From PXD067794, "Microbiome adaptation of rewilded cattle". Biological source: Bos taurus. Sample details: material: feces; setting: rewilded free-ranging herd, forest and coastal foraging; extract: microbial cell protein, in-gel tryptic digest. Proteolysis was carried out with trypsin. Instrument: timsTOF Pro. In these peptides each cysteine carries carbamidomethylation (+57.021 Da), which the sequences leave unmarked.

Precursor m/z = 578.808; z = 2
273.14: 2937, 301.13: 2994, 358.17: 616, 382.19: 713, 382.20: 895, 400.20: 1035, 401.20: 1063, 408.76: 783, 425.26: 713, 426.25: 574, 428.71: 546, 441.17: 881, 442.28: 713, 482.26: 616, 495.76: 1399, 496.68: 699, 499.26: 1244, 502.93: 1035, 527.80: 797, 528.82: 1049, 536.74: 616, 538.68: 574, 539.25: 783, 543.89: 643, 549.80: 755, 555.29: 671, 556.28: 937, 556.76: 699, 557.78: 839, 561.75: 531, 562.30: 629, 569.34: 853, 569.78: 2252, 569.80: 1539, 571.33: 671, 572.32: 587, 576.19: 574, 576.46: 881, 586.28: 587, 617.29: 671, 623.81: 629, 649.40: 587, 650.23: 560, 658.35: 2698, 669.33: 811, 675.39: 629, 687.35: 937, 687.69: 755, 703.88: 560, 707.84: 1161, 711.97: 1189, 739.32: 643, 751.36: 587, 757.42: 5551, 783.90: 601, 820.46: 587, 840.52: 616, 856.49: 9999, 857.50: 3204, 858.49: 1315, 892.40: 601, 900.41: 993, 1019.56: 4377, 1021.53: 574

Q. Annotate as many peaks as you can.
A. 442.28 (y_4) | 571.33 (y_5) | 658.35 (y_6) | 757.42 (y_7) | 856.49 (y_8) | 1019.56 (y_9) | 301.13 (b_2) | 400.20 (b_3) | 499.26 (b_4) | 358.17 (b_6^2) | 425.26 (y_4-17) | 382.19 (b_3-18) | 273.14 (a_2) | 569.80 (parent-18^2)

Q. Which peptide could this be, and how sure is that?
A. HYVVSEPLGR
Certainty: 0.99

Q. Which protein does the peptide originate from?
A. Deoxyribonuclease-1 (DNASE1, P00639), residues 86 to 95 (not unique: other genes encoding it, 1).

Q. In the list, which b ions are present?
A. b2, b3, b4 and b6.

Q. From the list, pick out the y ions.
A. y4, y5, y6, y7, y8 and y9.

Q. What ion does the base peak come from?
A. Assignment for m/z 856.49: y_8, i.e. the last 8 residues (VVSEPLGR), charge 1+.